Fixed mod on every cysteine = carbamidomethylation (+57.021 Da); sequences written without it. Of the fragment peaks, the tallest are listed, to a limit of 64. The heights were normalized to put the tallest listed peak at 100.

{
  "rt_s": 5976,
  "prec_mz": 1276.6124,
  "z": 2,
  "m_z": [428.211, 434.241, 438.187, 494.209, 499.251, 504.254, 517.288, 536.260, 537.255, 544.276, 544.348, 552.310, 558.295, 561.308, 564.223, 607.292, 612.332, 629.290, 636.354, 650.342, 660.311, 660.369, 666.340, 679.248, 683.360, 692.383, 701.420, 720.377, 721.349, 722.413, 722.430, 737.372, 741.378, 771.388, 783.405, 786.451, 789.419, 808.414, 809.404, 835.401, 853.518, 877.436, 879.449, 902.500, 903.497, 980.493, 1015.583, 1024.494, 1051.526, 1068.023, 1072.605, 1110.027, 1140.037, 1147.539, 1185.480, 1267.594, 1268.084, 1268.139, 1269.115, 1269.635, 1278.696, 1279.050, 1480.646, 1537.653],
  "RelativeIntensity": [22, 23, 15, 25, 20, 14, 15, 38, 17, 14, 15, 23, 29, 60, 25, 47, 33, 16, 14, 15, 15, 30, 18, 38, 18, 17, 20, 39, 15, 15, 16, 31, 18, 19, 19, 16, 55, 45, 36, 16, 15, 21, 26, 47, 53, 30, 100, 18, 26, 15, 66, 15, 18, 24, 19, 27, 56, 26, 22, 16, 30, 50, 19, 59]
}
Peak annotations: 564.22 y4, 679.25 y5, 1480.65 y12, 1537.65 y13, 561.31 b5, 660.37 b6, 789.42 b7, 902.50 b8, 1015.58 b9, 1072.61 b10, 544.28 b5-NH3, 1267.59 prec-H2O++, 1268.08 prec-NH3++, 903.50 b8 iso1
Peptide matches:
1. YNALVVELLGPSLEDLFDNCDR | 90%
Modified residues: only the fixed ones
Error: -6.3 ppm
Observed mass: 2551.210 Da
Order not fixed by the main ion series: Y1-V5, P11-F17, N19-R22
Probable second peptide in the scan: LCYVALDFEQEMATAASSSSLEK, charge 2, m/z 1275.59; its peaks: 607.29 b5, 650.34 y6, 720.38 b6, 737.37 y7, 835.40 b7, 879.45 y9, 980.49 y10, 1051.53 y11

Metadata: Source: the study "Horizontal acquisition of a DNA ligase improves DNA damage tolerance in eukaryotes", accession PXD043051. Taxon: Adineta vaga. Sample conditions: material: whole animal soluble protein extract. Cleavage enzyme: trypsin. The mass spectrometer used for acquisition was timsTOF Pro.